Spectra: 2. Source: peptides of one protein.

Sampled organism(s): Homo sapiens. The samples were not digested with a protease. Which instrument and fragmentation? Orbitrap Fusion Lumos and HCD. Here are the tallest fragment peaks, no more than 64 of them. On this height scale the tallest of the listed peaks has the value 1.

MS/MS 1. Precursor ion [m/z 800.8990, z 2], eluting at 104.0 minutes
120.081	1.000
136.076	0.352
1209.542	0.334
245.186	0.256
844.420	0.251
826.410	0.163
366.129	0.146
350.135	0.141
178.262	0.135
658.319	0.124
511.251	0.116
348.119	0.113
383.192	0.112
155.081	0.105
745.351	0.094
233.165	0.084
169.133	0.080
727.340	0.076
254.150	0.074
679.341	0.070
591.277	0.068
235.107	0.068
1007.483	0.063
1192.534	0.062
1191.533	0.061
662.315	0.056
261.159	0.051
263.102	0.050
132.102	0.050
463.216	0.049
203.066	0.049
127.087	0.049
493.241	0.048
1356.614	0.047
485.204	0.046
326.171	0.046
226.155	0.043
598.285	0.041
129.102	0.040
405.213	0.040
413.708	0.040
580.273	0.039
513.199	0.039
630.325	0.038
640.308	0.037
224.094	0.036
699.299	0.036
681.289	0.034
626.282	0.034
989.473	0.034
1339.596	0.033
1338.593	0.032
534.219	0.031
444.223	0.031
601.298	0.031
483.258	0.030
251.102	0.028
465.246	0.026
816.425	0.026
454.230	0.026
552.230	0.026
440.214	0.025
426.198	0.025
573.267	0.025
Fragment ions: 132.102 = y1 +L; 245.186 = y2 +L; 155.081 = b2 +GP; 254.150 = b3 +V; 383.192 = b4 +E; 440.214 = b5 +G; 511.251 = b6 +A; 658.319 = b7 +F; 745.351 = b8 +S; 844.420 = b9 +V; 1007.483 = b10 +Y; 1209.542 = b12 +SD; 1356.614 = b13 +F; 493.241 = b6-H2O; 640.308 = b7-H2O; 727.340 = b8-H2O; 826.410 = b9-H2O; 989.473 = b10-H2O; 1191.533 = b12-H2O; 1338.593 = b13-H2O; 127.087 = a2; 226.155 = a3; 483.258 = a6; 630.325 = a7; 816.425 = a9; 203.066 = SD internal; 233.165 = FL-CO internal; 235.107 = FS internal; 251.102 = YS internal; 261.159 = FL internal; 263.102 = DF internal; 326.171 = PVE internal; 348.119 = YSD-H2O internal; 350.135 = SDF internal; 366.129 = YSD internal; 405.213 = AFSV internal; 454.230 = PVEGA internal; 463.216 = SDFL internal; 513.199 = YSDF internal; 601.298 = PVEGAF internal; 120.081 = imm. F; 136.076 = imm. Y; 1192.534 = b12-H2O 13C; 1339.596 = b13-H2O 13C
Ranked matches:
  GPVEGAFSVYSDFLL (confidence 0.99)

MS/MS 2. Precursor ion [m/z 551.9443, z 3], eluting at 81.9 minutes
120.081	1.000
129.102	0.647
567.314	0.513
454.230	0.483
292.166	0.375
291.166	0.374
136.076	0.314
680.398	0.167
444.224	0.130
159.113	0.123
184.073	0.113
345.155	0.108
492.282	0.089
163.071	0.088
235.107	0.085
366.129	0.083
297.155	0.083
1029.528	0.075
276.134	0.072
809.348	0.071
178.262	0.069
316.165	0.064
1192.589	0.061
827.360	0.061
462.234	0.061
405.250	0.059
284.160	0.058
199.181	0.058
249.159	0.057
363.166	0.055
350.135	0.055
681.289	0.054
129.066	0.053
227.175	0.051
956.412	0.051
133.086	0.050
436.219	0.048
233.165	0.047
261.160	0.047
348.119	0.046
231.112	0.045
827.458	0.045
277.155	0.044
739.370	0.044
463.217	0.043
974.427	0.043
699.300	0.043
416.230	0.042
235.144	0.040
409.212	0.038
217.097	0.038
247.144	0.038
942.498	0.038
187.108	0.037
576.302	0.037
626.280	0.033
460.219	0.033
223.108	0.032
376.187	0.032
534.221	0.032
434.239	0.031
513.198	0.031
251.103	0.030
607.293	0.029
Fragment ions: 163.071 = y2 +SG; 291.166 = y3 +K; 454.230 = y4 +Y; 567.314 = y5 +L; 284.160 = y5++; 680.398 = y6 +L; 942.498 = y8 +DF; 1029.528 = y9 +S; 1192.589 = y10 +Y; 129.066 = b2 +GA; 276.134 = b3 +F; 363.166 = b4 +S; 462.234 = b5 +V; 827.360 = b8 +YSD; 974.427 = b9 +F; 436.219 = y4-H2O; 345.155 = b4-H2O; 444.224 = b5-H2O; 607.293 = b6-H2O; 809.348 = b8-H2O; 956.412 = b9-H2O; 434.239 = a5; 159.113 = SV-CO internal; 187.108 = SV internal; 199.181 = LL-CO internal; 217.097 = FS-H2O internal; 223.108 = YS-CO internal; 227.175 = LL internal; 233.165 = FL-CO internal; 235.107 = FS internal; 249.159 = LY-CO internal; 251.103 = YS internal; 261.160 = FL internal; 277.155 = LY internal; 292.166 = YK internal; 348.119 = YSD-H2O internal; 350.135 = SDF internal; 366.129 = YSD internal; 376.187 = DFL internal; 405.250 = LYK internal; 463.217 = SDFL internal; 492.282 = LYKS internal; 513.198 = YSDF internal; 120.081 = imm. F; 136.076 = imm. Y
Ranked matches:
  GAFSVYSDFLLYKSG (confidence 0.99)

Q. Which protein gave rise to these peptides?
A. Cathepsin B (CTSB, P07858).

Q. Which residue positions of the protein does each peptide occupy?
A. GPVEGAFSVYSDFLL (247-261), GAFSVYSDFLLYKSG (251-265).

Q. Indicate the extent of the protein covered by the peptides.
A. 19 out of 339 residues (6%).